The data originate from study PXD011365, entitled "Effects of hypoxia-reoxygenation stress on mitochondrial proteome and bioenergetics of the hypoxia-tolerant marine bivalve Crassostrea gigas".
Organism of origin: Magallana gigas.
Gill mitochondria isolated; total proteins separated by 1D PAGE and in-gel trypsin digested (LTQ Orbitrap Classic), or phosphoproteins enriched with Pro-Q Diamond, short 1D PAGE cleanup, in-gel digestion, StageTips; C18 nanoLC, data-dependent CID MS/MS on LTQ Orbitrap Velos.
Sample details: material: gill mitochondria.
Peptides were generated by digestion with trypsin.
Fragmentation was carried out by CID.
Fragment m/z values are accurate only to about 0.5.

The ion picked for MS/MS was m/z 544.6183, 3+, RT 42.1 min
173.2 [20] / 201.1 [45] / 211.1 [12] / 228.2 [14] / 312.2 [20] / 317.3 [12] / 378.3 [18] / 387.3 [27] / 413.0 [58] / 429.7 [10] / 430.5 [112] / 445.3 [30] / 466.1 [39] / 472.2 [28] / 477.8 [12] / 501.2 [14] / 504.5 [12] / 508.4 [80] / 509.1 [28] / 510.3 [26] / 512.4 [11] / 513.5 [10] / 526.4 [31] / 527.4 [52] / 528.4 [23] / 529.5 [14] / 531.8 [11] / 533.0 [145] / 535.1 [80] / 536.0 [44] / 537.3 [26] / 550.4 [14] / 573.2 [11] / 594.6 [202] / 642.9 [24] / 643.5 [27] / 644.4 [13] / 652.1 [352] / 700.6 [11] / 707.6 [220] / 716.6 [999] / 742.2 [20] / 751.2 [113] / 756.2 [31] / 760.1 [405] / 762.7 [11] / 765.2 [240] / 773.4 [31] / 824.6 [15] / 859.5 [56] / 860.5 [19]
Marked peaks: 859.5 y7 | 430.5 y7^2 | 508.4 y8^2 +R | 594.6 y10^2 +TA | 652.1 y11^2 +D | 716.6 y12^2 +E | 760.1 y13^2 +S | 201.1 b2 +LS | 445.3 b4 +ED | 773.4 b7 +TAR | 642.9 y11-H2O^2 | 707.6 y12-H2O^2 | 312.2 b3-H2O | 533.0 b10-H2O^2 | 173.2 a2 | 535.1 y9-H2O^2 or y9-NH3^2 | 751.2 y13-H2O^2 or y13-NH3^2 | 860.5 y7 M+1
Sequence: LSEDTARPPDYVLR
Confidence: near certain, 99%
Competing matches: none close
Calculated mass: 1630.8315 Da
Precursor mass error: +1.0 ppm
Bonds covered: 6 of 13
From protein: Protocadherin Fat 4 (CGI_10011029, K1QB61)
Observed mass: 1630.833 Da
Order not shown by the fragments: T5-A6, P8-R14